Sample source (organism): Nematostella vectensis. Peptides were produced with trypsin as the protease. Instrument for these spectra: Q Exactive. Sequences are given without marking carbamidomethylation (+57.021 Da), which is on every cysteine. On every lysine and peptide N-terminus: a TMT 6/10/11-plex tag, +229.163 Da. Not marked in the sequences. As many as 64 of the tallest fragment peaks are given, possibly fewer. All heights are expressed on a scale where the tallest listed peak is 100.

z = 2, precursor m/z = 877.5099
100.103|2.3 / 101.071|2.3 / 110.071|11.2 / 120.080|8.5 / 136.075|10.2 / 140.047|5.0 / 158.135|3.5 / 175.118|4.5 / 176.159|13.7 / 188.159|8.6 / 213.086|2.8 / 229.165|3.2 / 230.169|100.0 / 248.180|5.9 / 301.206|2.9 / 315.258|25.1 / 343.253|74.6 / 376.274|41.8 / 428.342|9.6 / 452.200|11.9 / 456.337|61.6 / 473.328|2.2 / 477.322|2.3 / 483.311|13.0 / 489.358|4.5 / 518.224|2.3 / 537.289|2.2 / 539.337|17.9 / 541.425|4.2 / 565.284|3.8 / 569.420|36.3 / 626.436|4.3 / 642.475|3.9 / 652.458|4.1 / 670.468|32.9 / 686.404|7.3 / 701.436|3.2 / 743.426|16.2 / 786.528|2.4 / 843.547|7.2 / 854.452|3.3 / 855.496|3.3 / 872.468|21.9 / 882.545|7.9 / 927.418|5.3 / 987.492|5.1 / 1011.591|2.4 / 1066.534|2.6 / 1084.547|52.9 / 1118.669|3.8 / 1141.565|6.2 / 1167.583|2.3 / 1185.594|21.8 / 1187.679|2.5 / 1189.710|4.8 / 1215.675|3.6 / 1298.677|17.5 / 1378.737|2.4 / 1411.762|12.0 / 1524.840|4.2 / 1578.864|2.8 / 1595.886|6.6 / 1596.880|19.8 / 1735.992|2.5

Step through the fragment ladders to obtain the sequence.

The uncharged mass of the precursor at m/z 877.5099 (2+) is 1753.005 Da.

y ions read from the C-terminal end; the starting point is water plus a proton (19.018):
y1 376.274: +357.256 = K(+229.16)
y2 539.337: +163.063 = Y
y3 686.404: +147.067 = F
y4 743.426: +57.022 = G
y5 872.468: +129.042 = E
y6 987.492: +115.024 = D
y7 1084.547: +97.055 = P
y8 1185.594: +101.047 = T
y9 1298.677: +113.083 = L/I
y10 1411.762: +113.085 = L/I
Interval from the last y ion to the full peptide (MH+): 342.25 = L/I with the terminal +229.16

We read the b series from the N-terminus, starting from a proton (1.007):
b1 343.253: +342.246 = L/I with the terminal +229.16
b2 456.337: +113.084 = L/I
b3 569.420: +113.083 = L/I
b4 670.468: +101.048 = T
b6 882.545: +212.077 = perhaps D + P (order unknown)
b7 1011.591: +129.046 = E
b9 1215.675: +204.084 = perhaps F + G (order unknown)
b10 1378.737: +163.062 = Y
From the last b ion up to MH+ less water: 357.26 = K(+229.16)

Peptide: LIITPDEGFYK | calculated mass: 1753.007 Da. The mass differences alone cannot distinguish L from I.

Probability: 99%
Labelled peaks:
F immonium	120.080
Y immonium	136.075
internal-PD	213.086
cleaved tag	230.169
a1	315.258
b1	343.253
y1	376.274
a2	428.342
b2	456.337
y2	539.337
a3	541.425
b3	569.420
a4	642.475
b4-H2O	652.458
b4	670.468
y3	686.404
y4	743.426
y5-H2O	854.452
y5	872.468
b6	882.545
y6	987.492
b7	1011.591
y7-H2O	1066.534
y7	1084.547
y8-H2O	1167.583
y8	1185.594
a9	1187.679
b9	1215.675
y9	1298.677
b10	1378.737
y10	1411.762